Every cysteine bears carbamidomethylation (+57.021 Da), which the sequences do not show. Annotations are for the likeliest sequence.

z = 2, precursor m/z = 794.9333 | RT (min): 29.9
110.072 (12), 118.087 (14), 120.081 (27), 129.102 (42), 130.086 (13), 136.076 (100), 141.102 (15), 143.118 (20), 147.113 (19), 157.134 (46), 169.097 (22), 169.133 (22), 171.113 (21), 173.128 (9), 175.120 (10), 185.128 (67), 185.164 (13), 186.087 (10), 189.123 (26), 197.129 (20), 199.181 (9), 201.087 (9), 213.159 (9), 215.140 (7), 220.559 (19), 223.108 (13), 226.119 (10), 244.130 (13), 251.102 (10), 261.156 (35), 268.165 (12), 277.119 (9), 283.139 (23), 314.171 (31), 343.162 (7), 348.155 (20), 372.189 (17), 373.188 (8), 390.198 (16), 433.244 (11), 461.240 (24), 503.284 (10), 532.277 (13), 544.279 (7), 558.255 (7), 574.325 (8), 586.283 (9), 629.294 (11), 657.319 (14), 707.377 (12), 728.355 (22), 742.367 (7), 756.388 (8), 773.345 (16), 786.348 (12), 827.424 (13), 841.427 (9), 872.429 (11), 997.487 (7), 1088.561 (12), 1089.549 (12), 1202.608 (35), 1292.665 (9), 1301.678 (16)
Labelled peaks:
- y1, 118.09
- y2, 189.12
- b2, 185.13
- b3, 314.17
- b4, 461.24
- b5, 574.33
- b10, 1088.56
- b11, 1202.61
- b12, 1301.68
- y2-H2O, 171.11
- a2, 157.13
- a4, 433.24
- internal-ENV, 343.16
- internal-AEF, 348.16
- internal-KEN, 372.19
- imm(F), 120.08
Peptide candidates:
* IAEFLAADKENVVAV | 99%
PTMs: none
Formula: C72H117N17O23
Theoretical neutral mass: 1587.8508 Da
Matched intensity: 34%
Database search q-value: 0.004
From protein: Cystathionine gamma-lyase (CYS3, P31373)
Location: 268-282
Species: Saccharomyces cerevisiae
Termini: one end was not made by the enzyme
Residues whose order the peaks leave open: I1-A2, A6-E10

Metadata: Organism of origin: Saccharomyces cerevisiae. Recorded for this sample: strain: BY4741; material: anti-HA immunoprecipitate of cell lysate; genotype: rub1 deletion expressing HA-tagged yeast Rub1; treatment: anti-HA immunoprecipitation; medium: YPD; extract: in-gel tryptic digest. Proteins were subjected to digestion with trypsin. Peptides were fragmented with HCD and the spectra were recorded on Q Exactive HF.